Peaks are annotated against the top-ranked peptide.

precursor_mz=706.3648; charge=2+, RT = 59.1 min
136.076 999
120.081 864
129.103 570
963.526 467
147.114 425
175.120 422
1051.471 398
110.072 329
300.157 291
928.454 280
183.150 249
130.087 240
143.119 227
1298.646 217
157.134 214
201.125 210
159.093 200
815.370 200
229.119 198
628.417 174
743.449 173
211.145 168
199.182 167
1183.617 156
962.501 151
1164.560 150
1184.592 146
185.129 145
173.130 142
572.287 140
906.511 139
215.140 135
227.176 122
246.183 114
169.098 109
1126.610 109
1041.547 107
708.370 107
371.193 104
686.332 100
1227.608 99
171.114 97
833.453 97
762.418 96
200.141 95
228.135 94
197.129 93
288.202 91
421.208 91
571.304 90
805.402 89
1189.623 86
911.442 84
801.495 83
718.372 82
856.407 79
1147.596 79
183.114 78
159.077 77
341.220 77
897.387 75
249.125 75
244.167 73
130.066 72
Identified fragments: 175.120 is y1 | 572.287 is y4 | 815.370 is y6 | 928.454 is y7 | 1041.547 is y8 | 1227.608 is y10 | 185.129 is b2 | 300.157 is b3 | 371.193 is b4 | 911.442 is y7-NH3 | 157.134 is a2 | 136.076 is imm Y
Putative peptide: ALDALLQDYAYR
Reliability: secure
Modified residues: none
Elemental formula: C64H98N16O20
Calculated mass: 1410.7143 Da
Error: +0.5 ppm
Matched intensity: 26%
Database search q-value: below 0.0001
Measured neutral mass: 1410.715 Da

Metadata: Protease for the digest: trypsin. Ion dissociation was performed by HCD.